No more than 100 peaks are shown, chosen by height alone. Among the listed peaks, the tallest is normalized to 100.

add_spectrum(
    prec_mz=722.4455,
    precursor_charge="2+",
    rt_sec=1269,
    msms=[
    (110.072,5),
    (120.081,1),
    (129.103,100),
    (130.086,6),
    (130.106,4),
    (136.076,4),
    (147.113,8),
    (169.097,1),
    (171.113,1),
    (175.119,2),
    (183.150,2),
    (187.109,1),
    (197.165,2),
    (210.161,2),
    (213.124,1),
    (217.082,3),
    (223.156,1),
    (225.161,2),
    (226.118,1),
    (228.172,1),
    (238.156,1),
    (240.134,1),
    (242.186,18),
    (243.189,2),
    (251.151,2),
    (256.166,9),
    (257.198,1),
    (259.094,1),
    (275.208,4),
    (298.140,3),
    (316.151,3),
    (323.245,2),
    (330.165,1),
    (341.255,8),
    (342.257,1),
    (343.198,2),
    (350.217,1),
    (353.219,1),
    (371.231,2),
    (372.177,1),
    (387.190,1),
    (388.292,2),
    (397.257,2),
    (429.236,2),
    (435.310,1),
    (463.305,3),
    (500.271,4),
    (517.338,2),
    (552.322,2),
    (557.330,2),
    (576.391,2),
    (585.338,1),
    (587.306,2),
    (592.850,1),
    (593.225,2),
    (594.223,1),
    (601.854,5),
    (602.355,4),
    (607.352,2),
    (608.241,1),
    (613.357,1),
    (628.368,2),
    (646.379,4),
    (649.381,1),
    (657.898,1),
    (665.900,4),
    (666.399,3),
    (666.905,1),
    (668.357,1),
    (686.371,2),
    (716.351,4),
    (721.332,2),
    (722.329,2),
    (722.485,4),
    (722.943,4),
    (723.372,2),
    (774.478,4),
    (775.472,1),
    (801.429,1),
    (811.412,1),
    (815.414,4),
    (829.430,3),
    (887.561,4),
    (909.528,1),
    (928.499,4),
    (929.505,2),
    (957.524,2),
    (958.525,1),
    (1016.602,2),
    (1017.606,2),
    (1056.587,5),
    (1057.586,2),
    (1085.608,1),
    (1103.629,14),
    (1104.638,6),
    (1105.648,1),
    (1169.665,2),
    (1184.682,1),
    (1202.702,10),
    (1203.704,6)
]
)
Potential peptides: no peptide assigned
Precursor neutral mass: 1442.876 Da

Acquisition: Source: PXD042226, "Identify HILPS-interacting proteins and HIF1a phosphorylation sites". Sample organism: Homo sapiens. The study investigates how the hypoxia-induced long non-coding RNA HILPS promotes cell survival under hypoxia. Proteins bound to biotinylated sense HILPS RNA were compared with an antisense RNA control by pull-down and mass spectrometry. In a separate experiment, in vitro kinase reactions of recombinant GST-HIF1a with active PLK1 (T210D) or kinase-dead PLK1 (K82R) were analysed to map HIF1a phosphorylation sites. Recorded for this sample: material: in vitro kinase reaction (recombinant GST-HIF1a); treatment: kinase: PLK1 K82R (kinase-dead control). Protein cleavage by trypsin. The instrument in this experiment was Q Exactive; ions were fragmented by HCD.